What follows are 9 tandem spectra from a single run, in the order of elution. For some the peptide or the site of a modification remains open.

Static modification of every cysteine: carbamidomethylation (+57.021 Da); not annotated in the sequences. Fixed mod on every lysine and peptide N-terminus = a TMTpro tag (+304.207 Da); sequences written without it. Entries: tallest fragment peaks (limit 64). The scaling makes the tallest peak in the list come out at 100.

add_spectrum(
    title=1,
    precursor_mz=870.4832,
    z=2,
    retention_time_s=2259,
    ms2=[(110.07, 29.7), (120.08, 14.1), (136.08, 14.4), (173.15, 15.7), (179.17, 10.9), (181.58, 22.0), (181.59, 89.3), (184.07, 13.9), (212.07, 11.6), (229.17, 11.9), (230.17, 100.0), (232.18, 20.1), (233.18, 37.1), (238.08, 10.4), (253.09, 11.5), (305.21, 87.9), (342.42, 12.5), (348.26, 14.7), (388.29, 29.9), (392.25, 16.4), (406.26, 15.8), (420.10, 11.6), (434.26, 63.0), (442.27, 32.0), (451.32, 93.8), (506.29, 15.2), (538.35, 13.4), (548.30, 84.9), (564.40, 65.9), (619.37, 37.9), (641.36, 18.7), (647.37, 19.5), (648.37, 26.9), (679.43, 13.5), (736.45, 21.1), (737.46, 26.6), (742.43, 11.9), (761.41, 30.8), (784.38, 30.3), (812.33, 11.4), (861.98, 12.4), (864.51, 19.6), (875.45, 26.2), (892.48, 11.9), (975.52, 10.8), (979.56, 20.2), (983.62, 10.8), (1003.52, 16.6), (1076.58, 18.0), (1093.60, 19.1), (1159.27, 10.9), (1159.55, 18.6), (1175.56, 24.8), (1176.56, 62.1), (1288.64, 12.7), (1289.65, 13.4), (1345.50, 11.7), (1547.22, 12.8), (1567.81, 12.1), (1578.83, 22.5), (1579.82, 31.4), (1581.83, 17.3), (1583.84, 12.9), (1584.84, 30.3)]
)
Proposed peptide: ENVNNQGDIK via the M+1 peak
Estimated confidence: 99%
Not ruled out: -
Monoisotopic mass: 1737.9507 Da
Bonds covered: 9 of 9
Explained peaks: 451.32 [y1] | 564.40 [y2] | 679.43 [y3] | 736.45 [y4] | 864.51 [y5] | 434.26 [b1] | 548.30 [b2] | 647.37 [b3] | 761.41 [b4] | 875.45 [b5] | 1003.52 [b6] | 1175.56 [b8] | 1288.64 [b9] | 406.26 [a1] | 619.37 [a3] | 975.52 [a6] | 305.21 [tag ion] | 648.37 [b3 isotope] | 737.46 [y4 isotope] | 1176.56 [b8 isotope] | 1289.65 [b9 isotope]

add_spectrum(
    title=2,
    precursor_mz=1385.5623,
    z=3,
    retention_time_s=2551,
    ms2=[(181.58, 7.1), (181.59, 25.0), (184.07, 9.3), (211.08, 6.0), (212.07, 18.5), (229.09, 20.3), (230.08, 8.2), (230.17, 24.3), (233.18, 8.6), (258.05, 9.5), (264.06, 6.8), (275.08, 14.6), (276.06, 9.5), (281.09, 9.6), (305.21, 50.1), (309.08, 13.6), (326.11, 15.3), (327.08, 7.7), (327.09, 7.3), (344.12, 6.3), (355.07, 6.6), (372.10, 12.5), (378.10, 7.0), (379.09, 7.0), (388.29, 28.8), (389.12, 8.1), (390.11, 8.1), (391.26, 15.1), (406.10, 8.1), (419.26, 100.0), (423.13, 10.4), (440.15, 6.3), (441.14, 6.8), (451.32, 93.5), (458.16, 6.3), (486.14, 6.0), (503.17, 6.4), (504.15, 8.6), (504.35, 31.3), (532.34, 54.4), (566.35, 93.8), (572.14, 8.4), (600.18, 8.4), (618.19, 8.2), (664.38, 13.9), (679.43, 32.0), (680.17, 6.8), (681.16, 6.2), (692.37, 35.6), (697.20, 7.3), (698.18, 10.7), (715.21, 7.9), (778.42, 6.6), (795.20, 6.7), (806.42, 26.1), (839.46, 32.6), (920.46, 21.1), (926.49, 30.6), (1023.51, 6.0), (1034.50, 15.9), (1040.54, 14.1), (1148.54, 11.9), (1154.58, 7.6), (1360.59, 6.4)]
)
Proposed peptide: NICNNNNNDCNNNNDCNNNNDCNNSCIDK via the M+1 peak
Estimated confidence: 45%
Not ruled out: NICNNNNNDCN[Deamidated]NNNDCNNNNDCNNSCIDK, probability 5%; NICNNNNNDCNNNN[Deamidated]DCNNNNDCNNSCIDK, probability 5%; NICNNNNNDCNNNNDCNNN[Deamidated]NDCNNSCIDK, probability 5%
Explained peaks (top candidate): 451.32 [y1] | 566.35 [y2] | 679.43 [y3] | 839.46 [y4] | 926.49 [y5] | 1040.54 [y6] | 1154.58 [y7] | 419.26 [b1] | 532.34 [b2] | 692.37 [b3] | 806.42 [b4] | 920.46 [b5] | 1034.50 [b6] | 1148.54 [b7] | 1023.51 [y6-NH3] | 1360.59 [b9-NH3] | 391.26 [a1] | 504.35 [a2] | 664.38 [a3] | 778.42 [a4] | 229.09 [int(NN)] | 230.08 [int(ND)] | 275.08 [int(CN)] | 276.06 [int(DC)] | 344.12 [int(NND)] | 389.12 [int(CNN)] | 390.11 [int(NDC)] | 458.16 [int(NNND)] | 503.17 [int(CNNN)] | 504.15 [int(NNDC)] | 305.21 [tag ion]

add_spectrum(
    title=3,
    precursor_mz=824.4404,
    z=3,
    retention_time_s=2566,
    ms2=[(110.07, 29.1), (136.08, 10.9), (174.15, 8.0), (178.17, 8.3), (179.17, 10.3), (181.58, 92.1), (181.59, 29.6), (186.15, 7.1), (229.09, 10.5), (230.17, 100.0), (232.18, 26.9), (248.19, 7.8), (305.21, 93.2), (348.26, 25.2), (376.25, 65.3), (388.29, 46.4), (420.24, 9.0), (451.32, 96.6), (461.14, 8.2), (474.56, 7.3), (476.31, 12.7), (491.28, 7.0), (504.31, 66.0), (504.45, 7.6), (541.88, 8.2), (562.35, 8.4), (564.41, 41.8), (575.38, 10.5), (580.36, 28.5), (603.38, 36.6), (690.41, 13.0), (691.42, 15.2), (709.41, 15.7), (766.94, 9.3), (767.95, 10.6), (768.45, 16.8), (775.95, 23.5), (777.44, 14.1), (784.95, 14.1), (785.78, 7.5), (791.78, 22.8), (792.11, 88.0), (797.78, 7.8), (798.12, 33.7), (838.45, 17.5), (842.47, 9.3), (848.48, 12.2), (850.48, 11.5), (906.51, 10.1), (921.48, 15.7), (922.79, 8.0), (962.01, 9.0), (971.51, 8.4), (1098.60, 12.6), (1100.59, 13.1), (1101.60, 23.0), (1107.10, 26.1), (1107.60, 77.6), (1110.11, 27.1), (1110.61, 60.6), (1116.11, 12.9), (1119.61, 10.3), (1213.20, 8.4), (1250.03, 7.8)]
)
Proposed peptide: AQVSSAGNKT[Phospho]EEEK via the M+1 peak
Estimated confidence: 99%
Not ruled out: -
Monoisotopic mass: 2469.2934 Da
Bonds covered: 10 of 13
Explained peaks: 451.32 [y1] | 580.36 [y2] | 709.41 [y3] | 838.45 [y4] | 376.25 [b1] | 504.31 [b2] | 603.38 [b3] | 690.41 [b4] | 777.44 [b5] | 848.48 [b6] | 562.35 [y2-H2O] | 921.48 [y5-H3PO4] | 767.95 [b10-H3PO4++] | 348.26 [a1] | 476.31 [a2] | 575.38 [a3] | 305.21 [tag ion] | 691.42 [b4 isotope] | 768.45 [b10-H3PO4++ isotope]

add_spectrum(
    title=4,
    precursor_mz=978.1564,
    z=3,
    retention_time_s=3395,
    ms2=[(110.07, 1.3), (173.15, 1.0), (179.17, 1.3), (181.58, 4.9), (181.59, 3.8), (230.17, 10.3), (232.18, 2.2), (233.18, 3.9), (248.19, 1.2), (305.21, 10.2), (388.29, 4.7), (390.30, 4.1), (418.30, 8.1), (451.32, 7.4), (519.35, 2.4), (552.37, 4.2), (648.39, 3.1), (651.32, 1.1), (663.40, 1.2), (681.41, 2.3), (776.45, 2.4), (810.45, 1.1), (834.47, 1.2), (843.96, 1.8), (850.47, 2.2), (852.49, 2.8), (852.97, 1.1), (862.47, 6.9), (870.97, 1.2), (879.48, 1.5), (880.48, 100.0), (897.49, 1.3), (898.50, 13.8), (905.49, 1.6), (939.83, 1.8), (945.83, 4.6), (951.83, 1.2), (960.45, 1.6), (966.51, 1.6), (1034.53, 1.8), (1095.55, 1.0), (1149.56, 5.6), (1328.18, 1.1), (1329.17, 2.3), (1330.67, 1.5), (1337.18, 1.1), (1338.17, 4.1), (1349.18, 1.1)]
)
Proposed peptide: LTEQEEN[Deamidated]GT[Phospho]KESSEETK
Estimated confidence: 75%
Not ruled out: LTEQEENGTKES[Phospho]SEETK via the M+1 peak, probability 10%
Explained peaks (top candidate): 451.32 [y1] | 552.37 [y2] | 681.41 [y3] | 810.45 [y4] | 897.49 [y5] | 418.30 [b1] | 519.35 [b2] | 648.39 [b3] | 776.45 [b4] | 905.49 [b5] | 1034.53 [b6] | 1149.56 [b7] | 663.40 [y3-H2O] | 879.48 [y5-H2O] | 966.51 [y6-H2O] | 1095.55 [y7-H2O] | 390.30 [a1] | 305.21 [tag ion]

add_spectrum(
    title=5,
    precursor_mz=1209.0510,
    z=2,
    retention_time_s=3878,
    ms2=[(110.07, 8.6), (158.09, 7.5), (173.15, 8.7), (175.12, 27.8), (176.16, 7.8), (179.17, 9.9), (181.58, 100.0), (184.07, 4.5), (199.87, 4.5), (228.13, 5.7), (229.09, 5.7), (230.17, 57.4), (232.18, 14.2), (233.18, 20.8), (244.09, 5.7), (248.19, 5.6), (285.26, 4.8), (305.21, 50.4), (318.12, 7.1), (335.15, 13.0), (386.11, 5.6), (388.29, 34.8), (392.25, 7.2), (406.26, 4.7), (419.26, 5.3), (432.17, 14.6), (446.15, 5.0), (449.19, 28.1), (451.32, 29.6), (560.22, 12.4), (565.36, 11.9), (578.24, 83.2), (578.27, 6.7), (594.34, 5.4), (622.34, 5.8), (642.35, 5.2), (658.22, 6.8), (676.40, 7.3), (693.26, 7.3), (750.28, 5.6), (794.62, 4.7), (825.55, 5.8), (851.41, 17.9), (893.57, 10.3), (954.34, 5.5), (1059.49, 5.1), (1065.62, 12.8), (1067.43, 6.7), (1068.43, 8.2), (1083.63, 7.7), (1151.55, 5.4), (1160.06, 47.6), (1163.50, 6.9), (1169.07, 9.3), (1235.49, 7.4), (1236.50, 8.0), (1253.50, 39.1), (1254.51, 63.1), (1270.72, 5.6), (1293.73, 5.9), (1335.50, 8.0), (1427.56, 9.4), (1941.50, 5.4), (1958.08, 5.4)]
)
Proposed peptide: SKS[Phospho]GDWICTDENCR via the M+1 peak
Estimated confidence: 95%
Not ruled out: -
Monoisotopic mass: 2415.0845 Da
Bonds covered: 9 of 13
Explained peaks: 175.12 [y1] | 335.15 [y2] | 449.19 [y3] | 578.24 [y4] | 693.26 [y5] | 954.34 [y7] | 1067.43 [y8] | 1253.50 [y9] | 392.25 [b1] | 158.09 [y1-NH3] | 318.12 [y2-NH3] | 432.17 [y3-NH3] | 560.22 [y4-H2O] | 1235.49 [y9-H2O] | 893.57 [b3-H3PO4] | 1065.62 [b5-H3PO4] | 305.21 [tag ion] | 1068.43 [y8 isotope] | 1236.50 [y9-H2O isotope] | 1254.51 [y9 isotope]

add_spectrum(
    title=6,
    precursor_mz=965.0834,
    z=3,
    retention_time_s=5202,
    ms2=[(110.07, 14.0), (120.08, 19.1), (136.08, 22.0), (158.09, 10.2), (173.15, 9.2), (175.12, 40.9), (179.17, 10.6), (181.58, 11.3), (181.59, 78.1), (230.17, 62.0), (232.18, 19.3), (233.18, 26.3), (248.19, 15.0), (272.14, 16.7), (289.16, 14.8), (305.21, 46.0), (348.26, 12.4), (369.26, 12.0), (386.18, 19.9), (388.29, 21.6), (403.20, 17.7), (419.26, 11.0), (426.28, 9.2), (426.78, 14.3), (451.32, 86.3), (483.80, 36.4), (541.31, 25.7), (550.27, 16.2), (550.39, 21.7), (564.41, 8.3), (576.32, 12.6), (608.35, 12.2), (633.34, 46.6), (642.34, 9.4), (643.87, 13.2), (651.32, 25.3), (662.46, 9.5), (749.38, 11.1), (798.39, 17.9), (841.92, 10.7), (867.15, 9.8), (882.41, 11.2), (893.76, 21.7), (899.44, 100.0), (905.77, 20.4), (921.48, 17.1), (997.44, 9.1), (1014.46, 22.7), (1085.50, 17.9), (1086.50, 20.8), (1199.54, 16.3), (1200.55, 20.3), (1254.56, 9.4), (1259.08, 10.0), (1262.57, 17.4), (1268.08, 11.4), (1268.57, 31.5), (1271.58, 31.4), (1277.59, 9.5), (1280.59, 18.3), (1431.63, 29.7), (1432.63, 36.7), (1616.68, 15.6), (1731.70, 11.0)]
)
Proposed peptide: KNDDS[Phospho]DYS[Phospho]NADTFTFNNR via the M+1 peak
Estimated confidence: 98%
Not ruled out: -
Monoisotopic mass: 2891.2298 Da
Bonds covered: 14 of 17
Explained peaks: 175.12 [y1] | 289.16 [y2] | 403.20 [y3] | 550.27 [y4] | 651.32 [y5] | 798.39 [y6] | 899.44 [y7] | 1014.46 [y8] | 1085.50 [y9] | 1199.54 [y10] | 369.26 [b1++] | 426.28 [b2++] | 483.80 [b3++] | 541.31 [b4++] | 158.09 [y1-NH3] | 272.14 [y2-NH3] | 386.18 [y3-NH3] | 882.41 [y7-NH3] | 997.44 [y8-NH3] | 1268.57 [y11-H3PO4] | 1431.63 [y12-H3PO4] | 633.34 [b6-H3PO4++] | 120.08 [imm. F] | 136.08 [imm. Y] | 305.21 [tag ion] | 1086.50 [y9 isotope] | 1200.55 [y10 isotope] | 1432.63 [y12-H3PO4 isotope]

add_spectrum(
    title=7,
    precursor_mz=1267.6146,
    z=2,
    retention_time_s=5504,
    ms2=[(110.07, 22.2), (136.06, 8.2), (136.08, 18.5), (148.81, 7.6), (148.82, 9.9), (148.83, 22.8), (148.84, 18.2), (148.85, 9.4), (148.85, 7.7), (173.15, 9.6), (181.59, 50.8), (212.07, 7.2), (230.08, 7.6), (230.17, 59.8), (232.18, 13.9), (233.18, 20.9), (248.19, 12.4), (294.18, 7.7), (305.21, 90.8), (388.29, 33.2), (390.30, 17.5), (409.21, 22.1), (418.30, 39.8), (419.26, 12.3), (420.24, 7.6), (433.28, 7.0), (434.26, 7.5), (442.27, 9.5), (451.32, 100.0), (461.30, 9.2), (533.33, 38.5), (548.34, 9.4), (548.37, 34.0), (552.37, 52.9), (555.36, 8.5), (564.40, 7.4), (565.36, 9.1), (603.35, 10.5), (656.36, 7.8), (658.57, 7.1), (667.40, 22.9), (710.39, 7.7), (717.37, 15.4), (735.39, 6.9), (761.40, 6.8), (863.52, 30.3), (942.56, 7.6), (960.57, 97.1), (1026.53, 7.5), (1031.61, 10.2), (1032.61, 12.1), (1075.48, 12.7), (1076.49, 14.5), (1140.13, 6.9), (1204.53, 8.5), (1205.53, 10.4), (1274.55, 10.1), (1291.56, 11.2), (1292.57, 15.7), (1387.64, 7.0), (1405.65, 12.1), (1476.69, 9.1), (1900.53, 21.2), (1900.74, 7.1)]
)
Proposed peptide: IDS[Phospho]DENDESLAPPVDTK via the M+1 peak
Estimated confidence: 90%
Not ruled out: IDSDENDES[Phospho]LAPPVDTK via the M+1 peak, probability 5%
Monoisotopic mass: 2532.2130 Da
Bonds covered: 8 of 16
Explained peaks (top candidate): 451.32 [y1] | 552.37 [y2] | 667.40 [y3] | 863.52 [y5] | 960.57 [y6] | 1031.61 [y7] | 418.30 [b1] | 533.33 [b2] | 942.56 [y6-H2O] | 717.37 [b4-H3PO4] | 1075.48 [b7-H3PO4] | 1204.53 [b8-H3PO4] | 1291.56 [b9-H3PO4] | 390.30 [a1] | 294.18 [int(PPV)] | 409.21 [int(PPVD)] | 305.21 [tag ion] | 1032.61 [y7 isotope] | 1076.49 [b7-H3PO4 isotope] | 1205.53 [b8-H3PO4 isotope] | 1292.57 [b9-H3PO4 isotope]

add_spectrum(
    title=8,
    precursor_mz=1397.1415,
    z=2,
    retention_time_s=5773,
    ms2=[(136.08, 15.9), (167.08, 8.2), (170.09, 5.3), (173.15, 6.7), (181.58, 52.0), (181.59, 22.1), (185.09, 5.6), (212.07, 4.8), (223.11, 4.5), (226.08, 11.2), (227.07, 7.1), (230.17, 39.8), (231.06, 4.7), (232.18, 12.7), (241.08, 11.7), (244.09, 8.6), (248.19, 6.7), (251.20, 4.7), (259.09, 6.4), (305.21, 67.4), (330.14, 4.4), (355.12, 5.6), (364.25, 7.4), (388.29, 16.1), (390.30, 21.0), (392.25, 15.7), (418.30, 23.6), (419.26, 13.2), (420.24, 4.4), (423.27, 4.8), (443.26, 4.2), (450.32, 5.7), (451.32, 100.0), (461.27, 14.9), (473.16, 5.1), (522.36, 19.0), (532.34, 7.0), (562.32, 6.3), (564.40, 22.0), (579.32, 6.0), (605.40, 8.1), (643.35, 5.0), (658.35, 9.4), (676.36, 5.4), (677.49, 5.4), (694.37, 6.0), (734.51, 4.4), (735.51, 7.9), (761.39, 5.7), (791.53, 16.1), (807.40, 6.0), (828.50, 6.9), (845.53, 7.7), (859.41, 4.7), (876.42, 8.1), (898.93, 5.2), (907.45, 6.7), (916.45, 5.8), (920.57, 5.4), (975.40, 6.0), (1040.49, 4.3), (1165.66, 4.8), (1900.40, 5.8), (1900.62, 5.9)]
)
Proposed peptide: SS[Phospho]TNMSYDDNQNMEGGLLK via the M+1 peak
Estimated confidence: 45%
Not ruled out: SSTNMS[Phospho]YDDNQNMEGGLLK via the M+1 peak, probability 30%; SST[Phospho]NMSYDDNQNMEGGLLK via the M+1 peak, probability 10%; SSTNMSY[Phospho]DDNQNMEGGLLK via the M+1 peak, probability 5%
Explained peaks (top candidate): 451.32 [y1] | 564.40 [y2] | 677.49 [y3] | 734.51 [y4] | 791.53 [y5] | 920.57 [y6] | 1165.66 [y8] | 392.25 [b1] | 461.27 [b2-H3PO4] | 562.32 [b3-H3PO4] | 676.36 [b4-H3PO4] | 807.40 [b5-H3PO4] | 364.25 [a1] | 226.08 [int(EGG-H2O)] | 244.09 [int(EGG)] | 473.16 [int(DDNQ)] | 136.08 [imm. Y] | 305.21 [tag ion] | 735.51 [y4 isotope]

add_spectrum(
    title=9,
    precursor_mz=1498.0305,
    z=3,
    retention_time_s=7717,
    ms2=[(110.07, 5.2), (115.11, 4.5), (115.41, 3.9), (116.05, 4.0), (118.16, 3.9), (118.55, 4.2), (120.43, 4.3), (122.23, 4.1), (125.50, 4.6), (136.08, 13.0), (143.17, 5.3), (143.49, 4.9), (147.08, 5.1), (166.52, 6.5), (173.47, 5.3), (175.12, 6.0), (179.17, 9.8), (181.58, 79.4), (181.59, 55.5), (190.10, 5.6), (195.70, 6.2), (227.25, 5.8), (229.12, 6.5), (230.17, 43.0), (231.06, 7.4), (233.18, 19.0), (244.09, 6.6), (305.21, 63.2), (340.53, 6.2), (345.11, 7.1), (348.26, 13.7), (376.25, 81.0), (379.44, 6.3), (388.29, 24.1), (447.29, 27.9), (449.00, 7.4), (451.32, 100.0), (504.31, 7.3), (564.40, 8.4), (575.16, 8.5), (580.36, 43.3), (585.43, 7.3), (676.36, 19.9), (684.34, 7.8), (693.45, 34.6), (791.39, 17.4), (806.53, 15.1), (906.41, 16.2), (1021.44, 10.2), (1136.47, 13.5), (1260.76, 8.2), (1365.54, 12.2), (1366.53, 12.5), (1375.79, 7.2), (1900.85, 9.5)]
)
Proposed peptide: AAGGDDDDDNDIDLFGDDDDNTKDSAS[Phospho]NLLLEK via the M+1 peak
Estimated confidence: 50%
Not ruled out: AAGGDDDDDNDIDLFGDDDDNTKDS[Phospho]ASNLLLEK via the M+1 peak, probability 40%
Explained peaks (top candidate): 451.32 [y1] | 580.36 [y2] | 693.45 [y3] | 806.53 [y4] | 376.25 [b1] | 447.29 [b2] | 504.31 [b3] | 676.36 [b5] | 791.39 [b6] | 906.41 [b7] | 1021.44 [b8] | 1136.47 [b9] | 1365.54 [b11] | 1260.76 [y9-H3PO4] | 1375.79 [y10-H3PO4] | 348.26 [a1] | 229.12 [int(DI)] | 231.06 [int(DD)] | 345.11 [int(DDN)] | 305.21 [tag ion] | 1366.53 [b11 isotope]

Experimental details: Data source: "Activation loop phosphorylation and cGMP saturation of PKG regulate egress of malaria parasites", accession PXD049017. Species sampled: Plasmodium falciparum 3D7. Experimental condition: strain: 3D7; material: schizonts; treatment: compound 2 for 2 h then washout for 15 min; extract: phosphopeptides (SMOAC TiO2 and Fe-NTA), high pH reversed-phase fraction; tmt mix: PKG-GFP control, pkg T695A and pkg T695E lines (rapamycin treated), 3 biological x 2 technical replicates; fraction: 4. Proteins were digested with trypsin. The fragmentation method was HCD, and the measurements were made on Orbitrap Eclipse.